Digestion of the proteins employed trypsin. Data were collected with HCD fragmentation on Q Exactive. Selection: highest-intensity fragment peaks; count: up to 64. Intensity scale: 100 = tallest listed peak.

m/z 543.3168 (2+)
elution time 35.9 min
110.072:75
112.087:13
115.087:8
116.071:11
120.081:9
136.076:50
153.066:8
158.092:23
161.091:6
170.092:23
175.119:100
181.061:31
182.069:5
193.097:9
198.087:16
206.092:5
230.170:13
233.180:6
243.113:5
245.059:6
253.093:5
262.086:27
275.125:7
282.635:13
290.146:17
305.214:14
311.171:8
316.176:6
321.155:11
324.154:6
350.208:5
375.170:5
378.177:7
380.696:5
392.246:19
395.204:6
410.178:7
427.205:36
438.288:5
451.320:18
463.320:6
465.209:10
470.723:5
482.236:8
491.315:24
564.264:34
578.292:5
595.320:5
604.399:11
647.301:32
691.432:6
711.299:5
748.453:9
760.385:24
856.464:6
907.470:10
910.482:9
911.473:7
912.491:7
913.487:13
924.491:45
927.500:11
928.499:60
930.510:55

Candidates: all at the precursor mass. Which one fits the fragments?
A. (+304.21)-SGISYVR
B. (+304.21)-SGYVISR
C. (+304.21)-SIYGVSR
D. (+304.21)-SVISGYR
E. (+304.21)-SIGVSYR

(D)

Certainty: near certain, 99%
Peak assignments: y1 = 175.12, y3 = 395.20, y4 = 482.24, y5 = 595.32, b1 = 392.25, b2 = 491.32, b3 = 604.40, b4 = 691.43, b5 = 748.45, y1-NH3 = 158.09, y2-NH3 = 321.16, y3-NH3 = 378.18, y4-NH3 = 465.21, y5-NH3 = 578.29, a2 = 463.32, imm R-NH3 = 112.09, imm Y = 136.08, tag ion = 305.21